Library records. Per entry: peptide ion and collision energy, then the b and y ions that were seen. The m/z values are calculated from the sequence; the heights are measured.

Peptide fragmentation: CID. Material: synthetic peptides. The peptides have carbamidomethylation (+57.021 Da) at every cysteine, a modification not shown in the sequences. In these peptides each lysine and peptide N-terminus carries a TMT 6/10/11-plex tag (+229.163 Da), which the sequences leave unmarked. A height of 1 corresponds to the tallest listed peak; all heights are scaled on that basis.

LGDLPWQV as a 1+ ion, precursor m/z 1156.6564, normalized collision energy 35
515.303 1.00 (b3)
628.387 0.65 (b4)
1039.577 0.54 (b7)
911.519 0.24 (b6)
529.277 0.06 (y4)
642.361 0.06 (y5)
725.440 0.06 (b5)
400.276 0.04 (b2)
343.254 0.02 (b1)

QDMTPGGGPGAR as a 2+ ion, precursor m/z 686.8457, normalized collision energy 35
473.256 1.00 (b2)
900.436 0.83 (y10)
668.347 0.50 (y8)
705.344 0.37 (b4)
1015.463 0.27 (y11)
604.296 0.21 (b3)
358.229 0.17 (b1)
769.395 0.16 (y9)
973.461 0.16 (b8)
1198.572 0.11 (b11)
916.440 0.08 (b7)
400.230 0.06 (y4)
859.418 0.05 (b6)
514.273 0.04 (y6)
457.252 0.03 (y5)
571.295 0.03 (y7)
1127.535 0.03 (b10)

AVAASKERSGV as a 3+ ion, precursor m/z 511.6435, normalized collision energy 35
558.345 1.00 (b7++)
616.862 0.67 (y10++)
493.824 0.50 (b6++)
567.327 0.50 (y9++)
418.241 0.42 (y4)
679.911 0.42 (b9++)
471.313 0.33 (b3)
301.207 0.25 (b1)
400.276 0.25 (b2)
542.350 0.25 (b4)
496.290 0.17 (y7++)
629.382 0.17 (b5)

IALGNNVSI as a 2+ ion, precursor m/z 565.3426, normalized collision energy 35
911.551 1.00 (b7)
527.375 0.42 (b3)
219.134 0.40 (y2)
343.254 0.23 (b1)
414.291 0.15 (b2)
603.310 0.15 (y6)
787.431 0.13 (y8)
812.483 0.13 (b6)
716.394 0.12 (y7)
546.288 0.08 (y5)
998.583 0.05 (b8)
432.245 0.03 (y4)
584.397 0.03 (b4)
698.440 0.03 (b5)
318.202 0.02 (y3)

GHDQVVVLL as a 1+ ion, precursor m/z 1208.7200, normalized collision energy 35
1077.625 1.00 (b8)
964.541 0.97 (b7)
865.473 0.61 (b6)
766.405 0.36 (b5)
539.278 0.27 (b3)
667.336 0.18 (b4)
424.251 0.02 (b2)
922.536 0.02 (y8)

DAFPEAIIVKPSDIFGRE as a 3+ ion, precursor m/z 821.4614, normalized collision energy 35
771.968 1.00 (b10++)
921.524 0.90 (b13++)
920.447 0.52 (y8)
621.336 0.49 (y5)
950.541 0.38 (y15++)
563.303 0.36 (b3)
789.398 0.22 (b5)
973.519 0.20 (b7)
860.435 0.18 (b6)
745.432 0.16 (y11++)
837.493 0.16 (y13++)
1059.594 0.16 (y17++)
688.890 0.15 (y10++)
1024.075 0.12 (y16++)
345.197 0.11 (b1)
1277.705 0.10 (y9)
416.234 0.09 (b2)
639.356 0.09 (y9++)
1086.603 0.08 (b8)
1185.672 0.07 (b9)
801.974 0.06 (y12++)
1376.774 0.05 (y10)
508.251 0.04 (y4)
978.066 0.04 (b14++)
1051.601 0.04 (b15++)
1489.858 0.04 (y11)
902.014 0.03 (y14++)
736.362 0.02 (y6)
1080.111 0.02 (b16++)
361.183 0.01 (y3)
660.355 0.01 (b4)
1602.942 0.01 (y12)

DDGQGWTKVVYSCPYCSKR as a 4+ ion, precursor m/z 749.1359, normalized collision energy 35
940.475 1.00 (b18+++)
673.859 0.69 (b8++)
460.224 0.62 (b2)
702.326 0.62 (b5)
883.782 0.62 (y18+++)
345.197 0.54 (b1)
723.393 0.54 (b9++)
774.879 0.54 (y10++)
725.344 0.46 (y9++)
824.413 0.38 (y11++)
645.304 0.31 (b4)
772.927 0.31 (b10++)
783.746 0.31 (y15+++)
854.459 0.31 (b11++)
669.030 0.23 (y12+++)
888.405 0.23 (b6)
897.975 0.23 (b12++)
1039.556 0.23 (y6)
520.281 0.15 (y6++)
600.297 0.15 (y7++)
643.813 0.15 (y8++)
764.739 0.15 (y14+++)
942.503 0.15 (y5)
977.990 0.15 (b13++)
1053.566 0.15 (y13++)
619.409 0.08 (y3)
826.433 0.08 (y16+++)
989.453 0.08 (b7)
1286.618 0.08 (y8)

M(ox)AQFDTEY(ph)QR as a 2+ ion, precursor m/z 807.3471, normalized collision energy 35
776.297 1.00 (y5)
838.397 0.12 (b5)
546.207 0.05 (y3)
1038.393 0.04 (y7)
1237.489 0.04 (y9)
891.324 0.03 (y6)
1068.487 0.03 (b7)
377.206 0.02 (b1)
576.301 0.02 (b3)
723.370 0.02 (b4)
448.243 0.01 (b2)
675.250 0.01 (y4)
939.444 0.01 (b6)
1439.575 0.01 (b9)

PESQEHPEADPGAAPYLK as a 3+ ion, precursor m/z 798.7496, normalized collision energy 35
675.312 1.00 (b10++)
749.476 0.51 (y4)
1045.624 0.40 (y8)
823.386 0.35 (b14++)
937.458 0.27 (b6)
729.396 0.12 (y12++)
582.280 0.11 (b8++)
617.799 0.11 (b9++)
787.868 0.10 (b13++)
820.513 0.10 (y5)
752.349 0.08 (b12++)
469.232 0.06 (b6++)
1349.617 0.06 (b10)
376.276 0.05 (y1)
523.316 0.05 (y8++)
671.356 0.04 (b4)
723.839 0.04 (b11++)
891.550 0.03 (y6)
948.572 0.03 (y7)
1160.651 0.03 (y9)
375.242 0.02 (y4++)
456.266 0.02 (b2)
489.360 0.02 (y2)
652.423 0.02 (y3)
953.444 0.02 (b16++)
969.992 0.02 (y16++)
1231.688 0.02 (y10)
680.869 0.01 (y11++)
1009.987 0.01 (b17++)
1457.784 0.01 (y12)

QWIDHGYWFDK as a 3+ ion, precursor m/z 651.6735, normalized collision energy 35
565.285 1.00 (b7++)
483.753 0.87 (b6++)
824.450 0.79 (y4)
638.371 0.76 (y3)
772.419 0.49 (b4)
376.276 0.45 (y1)
455.243 0.41 (b5++)
491.303 0.40 (y2)
731.859 0.29 (b9++)
789.372 0.29 (b10++)
658.325 0.19 (b8++)
1044.535 0.18 (y6)
987.514 0.17 (y5)
909.478 0.13 (b5)
591.301 0.11 (y7++)
657.392 0.10 (b3)
544.308 0.09 (b2)
358.229 0.06 (b1)
798.396 0.05 (y10++)
1129.563 0.04 (b7)
966.500 0.03 (b6)
412.729 0.02 (y4++)
522.771 0.02 (y6++)
705.356 0.01 (y9++)

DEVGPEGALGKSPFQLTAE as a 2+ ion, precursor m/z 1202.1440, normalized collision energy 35
986.033 1.00 (b15++)
1128.617 0.94 (b18++)
1042.575 0.81 (b16++)
1093.099 0.67 (b17++)
1097.568 0.42 (b9)
1511.847 0.31 (b11)
799.943 0.28 (b12++)
856.425 0.28 (b6)
922.004 0.23 (b14++)
984.484 0.23 (b8)
573.308 0.22 (b3)
1306.720 0.22 (y10)
1598.879 0.20 (b12)
474.240 0.19 (b2)
756.427 0.18 (b11++)
1547.863 0.18 (y13)
1830.980 0.17 (y16)
345.197 0.15 (b1)
630.330 0.15 (b4)
913.446 0.12 (b7)
1030.049 0.12 (y18++)
1419.804 0.12 (y11)
1773.958 0.10 (y15)
915.994 0.09 (y16++)
838.956 0.08 (y14++)
892.441 0.08 (y8)
1154.589 0.08 (b10)
1249.699 0.07 (y9)
1930.048 0.07 (y17)
727.382 0.06 (b5)
805.409 0.06 (y7)
848.470 0.05 (b13++)
1490.842 0.04 (y12)
708.356 0.03 (y6)
887.483 0.03 (y15++)
965.528 0.03 (y17++)
653.864 0.02 (y10++)
1843.000 0.02 (b14)
625.353 0.01 (y9++)
1676.906 0.01 (y14)

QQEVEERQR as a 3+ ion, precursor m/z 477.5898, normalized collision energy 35
408.720 1.00 (y6++)
294.664 0.76 (y4++)
615.330 0.70 (b3)
843.441 0.34 (b5)
230.143 0.31 (y3++)
564.796 0.26 (b7++)
628.825 0.22 (b8++)
459.279 0.18 (y3)
486.287 0.17 (b2)
358.229 0.14 (b1)
303.178 0.12 (y2)
175.119 0.11 (y1)
714.398 0.10 (b4)
972.484 0.08 (b6)
359.186 0.06 (y5++)
537.270 0.06 (y8++)
588.321 0.05 (y4)
717.364 0.03 (y5)
816.432 0.02 (y6)

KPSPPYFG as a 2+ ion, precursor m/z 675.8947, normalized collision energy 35
638.379 1.00 (b7++)
580.277 0.83 (y5)
587.428 0.82 (b1)
564.845 0.76 (b6++)
771.513 0.31 (b3)
764.361 0.21 (y7)
483.224 0.12 (y4)
386.171 0.09 (y3)
434.786 0.06 (b4++)
1128.682 0.04 (b6)
223.108 0.01 (y2)

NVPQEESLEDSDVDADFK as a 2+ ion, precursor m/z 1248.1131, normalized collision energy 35
523.344 1.00 (y2)
1125.562 0.97 (y8)
1370.664 0.90 (b10)
709.408 0.76 (y4)
1786.818 0.68 (b14)
1972.882 0.58 (b16)
923.504 0.48 (y6)
1126.594 0.47 (b8)
1572.723 0.47 (b12)
443.282 0.42 (b2)
926.478 0.30 (b6)
1569.748 0.25 (y12)
824.435 0.20 (y5)
797.435 0.18 (b5)
1369.632 0.18 (y10)
1026.976 0.15 (y16++)
1671.791 0.14 (b13)
1013.510 0.13 (b7)
1698.791 0.13 (y13)
638.371 0.11 (y3)
1482.716 0.11 (y11)
376.276 0.10 (y1)
1038.531 0.08 (y7)
1255.637 0.08 (b9)
1076.510 0.07 (y17++)
1857.855 0.07 (b15)
1955.892 0.07 (y15)
668.393 0.05 (b4)
1457.696 0.05 (b11)
1827.833 0.05 (y14)
1240.589 0.03 (y9)
540.334 0.02 (b3)
849.899 0.02 (y13++)
914.420 0.02 (y14++)
620.798 0.01 (y9++)